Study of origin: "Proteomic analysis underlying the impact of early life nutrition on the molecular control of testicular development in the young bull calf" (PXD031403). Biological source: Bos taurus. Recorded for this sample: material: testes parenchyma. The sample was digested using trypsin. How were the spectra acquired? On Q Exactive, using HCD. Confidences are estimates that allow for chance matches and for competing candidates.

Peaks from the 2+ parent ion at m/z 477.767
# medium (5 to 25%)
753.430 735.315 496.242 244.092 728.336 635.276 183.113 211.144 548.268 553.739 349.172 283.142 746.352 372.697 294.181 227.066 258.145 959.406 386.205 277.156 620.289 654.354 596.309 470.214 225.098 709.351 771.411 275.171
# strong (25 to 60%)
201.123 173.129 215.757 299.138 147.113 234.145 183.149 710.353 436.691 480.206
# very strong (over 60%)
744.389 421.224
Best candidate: LPPVGADSAK
Probability: 0.90
Monoisotopic mass: 953.5182 Da
Explained intensity: 40%
Backbone bonds with an ion: 4 of 9
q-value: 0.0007
Species: Bos taurus
Precursor neutral mass: 953.519 Da
Fragment assignments:
y_1: 147.113
a_2: 183.149
y_2-NH3: 201.123
b_2: 211.144
internal-GAD: 244.092
internal-PPV: 294.181
y_8²⁺: 372.697
y_9²⁺: 421.224
y_6: 548.268
y_8: 744.389